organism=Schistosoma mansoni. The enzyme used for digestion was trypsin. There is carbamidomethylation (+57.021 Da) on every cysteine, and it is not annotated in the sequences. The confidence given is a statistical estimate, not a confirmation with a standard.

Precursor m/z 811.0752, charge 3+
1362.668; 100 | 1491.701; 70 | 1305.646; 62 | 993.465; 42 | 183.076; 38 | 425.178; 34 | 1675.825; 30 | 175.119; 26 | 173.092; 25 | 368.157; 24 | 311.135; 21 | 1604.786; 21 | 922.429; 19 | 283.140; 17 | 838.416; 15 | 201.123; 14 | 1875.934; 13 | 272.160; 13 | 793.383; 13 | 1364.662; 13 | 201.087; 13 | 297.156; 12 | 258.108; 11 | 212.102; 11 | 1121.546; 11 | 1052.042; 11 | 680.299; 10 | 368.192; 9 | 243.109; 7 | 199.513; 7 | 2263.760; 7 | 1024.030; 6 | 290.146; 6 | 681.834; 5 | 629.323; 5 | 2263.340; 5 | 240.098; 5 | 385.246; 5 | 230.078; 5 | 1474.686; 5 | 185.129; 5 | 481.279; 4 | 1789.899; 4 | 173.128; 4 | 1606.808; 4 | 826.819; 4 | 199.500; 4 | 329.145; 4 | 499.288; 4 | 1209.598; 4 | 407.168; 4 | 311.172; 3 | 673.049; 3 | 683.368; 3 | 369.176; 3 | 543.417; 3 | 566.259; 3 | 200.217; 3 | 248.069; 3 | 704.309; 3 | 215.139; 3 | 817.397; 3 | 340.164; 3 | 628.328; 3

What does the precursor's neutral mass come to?
The m/z less the proton mass (1.00728), all multiplied by 3, is 2430.204 Da.

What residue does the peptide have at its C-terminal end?
That is arginine (R).

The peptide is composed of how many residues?
Residues: 24.

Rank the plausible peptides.
1) EAGAGGLSIAIEGPSKAEINFEDR	secure

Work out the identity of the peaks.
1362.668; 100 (y12) | 1491.701; 70 (y13) | 1305.646; 62 (y11) | 993.465; 42 (y8) | 183.076; 38 (b2-H2O) | 425.178; 34 (b6-H2O) | 1675.825; 30 (y15) | 175.119; 26 (y1) | 173.092; 25 (a2) | 368.157; 24 (b5-H2O) | 311.135; 21 (b4-H2O) | 1604.786; 21 (y14) | 922.429; 19 (y7) | 283.140; 17 (?) | 838.416; 15 (y15 2+) | 201.123; 14 (internal LS) | 1875.934; 13 (y17) | 272.160; 13 (internal SIA) | 793.383; 13 (y6) | 1364.662; 13 (?) | 201.087; 13 (b2) | 297.156; 12 (?) | 258.108; 11 (b3) | 212.102; 11 (?) | 1121.546; 11 (y9) | 1052.042; 11 (y20 2+) | 680.299; 10 (y5) | 368.192; 9 (?) | 243.109; 7 (internal GAGG) | 199.513; 7 (?) | 2263.760; 7 (?) | 1024.030; 6 (?) | 290.146; 6 (y2) | 681.834; 5 (y12 2+) | 629.323; 5 (?) | 2263.340; 5 (?) | 240.098; 5 (b3-H2O) | 385.246; 5 (internal LSIA) | 230.078; 5 (?) | 1474.686; 5 (y13-NH3) | 185.129; 5 (internal IA) | 481.279; 4 (?) | 1789.899; 4 (?) | 173.128; 4 (internal LS-CO) | 1606.808; 4 (?) | 826.819; 4 (?) | 199.500; 4 (?) | 329.145; 4 (b4) | 499.288; 4 (?) | 1209.598; 4 (?) | 407.168; 4 (?) | 311.172; 3 (?) | 673.049; 3 (?) | 683.368; 3 (?) | 369.176; 3 (?) | 543.417; 3 (?) | 566.259; 3 (y4) | 200.217; 3 (?) | 248.069; 3 (?) | 704.309; 3 (?) | 215.139; 3 (?) | 817.397; 3 (?) | 340.164; 3 (?) | 628.328; 3 (?)